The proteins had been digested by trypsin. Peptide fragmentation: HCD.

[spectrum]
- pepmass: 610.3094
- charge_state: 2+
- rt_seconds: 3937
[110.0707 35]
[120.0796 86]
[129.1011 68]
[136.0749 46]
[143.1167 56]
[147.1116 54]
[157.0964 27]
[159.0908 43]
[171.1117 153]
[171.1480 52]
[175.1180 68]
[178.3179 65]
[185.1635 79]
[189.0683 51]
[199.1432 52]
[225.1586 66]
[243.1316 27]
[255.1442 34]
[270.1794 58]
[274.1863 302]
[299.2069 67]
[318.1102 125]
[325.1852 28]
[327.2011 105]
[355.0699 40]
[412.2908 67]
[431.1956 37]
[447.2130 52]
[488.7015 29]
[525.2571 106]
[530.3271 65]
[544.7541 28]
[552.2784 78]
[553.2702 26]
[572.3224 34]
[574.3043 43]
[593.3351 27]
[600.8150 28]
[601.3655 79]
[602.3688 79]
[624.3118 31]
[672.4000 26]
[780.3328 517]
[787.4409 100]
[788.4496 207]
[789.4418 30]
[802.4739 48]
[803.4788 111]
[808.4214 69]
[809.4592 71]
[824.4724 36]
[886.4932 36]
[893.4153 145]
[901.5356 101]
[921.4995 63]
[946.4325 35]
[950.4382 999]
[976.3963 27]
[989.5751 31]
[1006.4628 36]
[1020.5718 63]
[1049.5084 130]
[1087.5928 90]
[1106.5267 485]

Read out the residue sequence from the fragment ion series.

Neutral mass 1218.604 Da (precursor m/z 610.3094, 2+).

y series | from C-terminus | start H2O + H+ (19.018):
y1 175.1180: +156.1002 = R
y2 274.1863: +99.0683 = V
y4 552.2784: +278.0921 = possibly D + Y, or F + M, or M + M(+15.99) (order not shown)
y5 780.3328: +228.0544 = C(+125.05)
y6 893.4153: +113.0825 = L/I
y7 950.4382: +57.0229 = G
y8 1049.5084: +99.0702 = V
y9 1106.5267: +57.0183 = G
From the final y ion to the whole peptide (MH+): 113.08 = L/I

From the N-terminus, the b series, with one proton (1.007) as its origin:
b2 171.1117: +170.1044 = possibly A + V, or G + L/I (order not shown)
b3 270.1794: +99.0677 = V
b4 327.2011: +57.0217 = G
b? 946.4325: +619.2314 = a gap (residues unknown)
Interval from the last b ion to the full peptide (MH+ less H2O): 255.17 = possibly R + V (order not shown)

Sequence with mass gaps: LGVGLC[Nethylmaleimide][gap 278.0921]VR. Each L may be isoleucine.

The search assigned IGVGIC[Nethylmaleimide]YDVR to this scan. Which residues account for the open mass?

Gap 278.0921 -> YD (278.090)
Peptide mass: 1218.607 Da (calculated).

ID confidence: very strong
Fragment ions: internal GV-28 (129.1011), Imm-Y (136.0749), a2 (143.1167), internal GV (157.0964), b2 (171.1117), y1 (175.1180), b3 (270.1794), y2 (274.1863), a4 (299.2069), b4 (327.2011), y6^2 (447.2130), y8^2 (525.2571), y4 (552.2784), y5 (780.3328), y6 (893.4153), b8 (946.4325), y7 (950.4382), y8 (1049.5084), y9 (1106.5267)
Looks chimeric with: MGELWAGVGAVK [z=2] - y1 (147.1116), b2 (189.0683), b3 (318.1102), b4 (431.1956), y6 (530.3271), y7 (601.3655), y8 (787.4409)